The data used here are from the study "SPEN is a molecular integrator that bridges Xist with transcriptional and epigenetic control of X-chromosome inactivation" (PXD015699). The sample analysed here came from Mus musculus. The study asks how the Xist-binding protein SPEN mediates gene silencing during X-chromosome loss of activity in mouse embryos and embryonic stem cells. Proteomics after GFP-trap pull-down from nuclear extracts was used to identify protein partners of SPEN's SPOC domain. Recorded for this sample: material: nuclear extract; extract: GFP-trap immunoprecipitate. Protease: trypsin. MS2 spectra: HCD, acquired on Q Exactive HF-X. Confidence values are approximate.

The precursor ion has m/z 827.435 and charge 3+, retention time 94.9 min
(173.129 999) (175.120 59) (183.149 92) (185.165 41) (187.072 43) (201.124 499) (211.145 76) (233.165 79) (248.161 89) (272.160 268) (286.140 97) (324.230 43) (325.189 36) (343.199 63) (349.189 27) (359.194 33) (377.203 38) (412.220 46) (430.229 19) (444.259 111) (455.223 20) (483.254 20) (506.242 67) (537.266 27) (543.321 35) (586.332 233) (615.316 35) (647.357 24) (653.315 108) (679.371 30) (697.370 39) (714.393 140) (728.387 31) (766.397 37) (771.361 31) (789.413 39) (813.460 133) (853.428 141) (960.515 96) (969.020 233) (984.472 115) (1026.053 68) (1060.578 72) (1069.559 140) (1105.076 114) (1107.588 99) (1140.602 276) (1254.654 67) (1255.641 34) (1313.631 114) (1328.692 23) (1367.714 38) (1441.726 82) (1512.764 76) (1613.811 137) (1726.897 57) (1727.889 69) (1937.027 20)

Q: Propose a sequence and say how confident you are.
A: SLAASNPILTAKESLMSLFEETK
Probability correct: 99%

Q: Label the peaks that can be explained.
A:
ion	m/z
y2	248.161
y3	377.203
y4	506.242
y5	653.315
y6	766.397
y7	853.428
y8	984.472
y11	1313.631
y12	1441.726
y13	1512.764
y14	1613.811
y15	1726.897
y17	1937.027
y17 2+	969.020
y19 2+	1069.559
y20 2+	1105.076
y21 2+	1140.602
b2	201.124
b3	272.160
b4	343.199
b5	430.229
y3-H2O	359.194
y17-NH3 2+	960.515
b4-H2O	325.189
b5-H2O	412.220
a2	173.129
int PI-CO	183.149
int PI	211.145
int PIL	324.230
y15 13C	1727.889

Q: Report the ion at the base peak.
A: The ion observed at m/z 173.129 is a2. It represents the first 2 residues (SL), charge 1+, minus CO.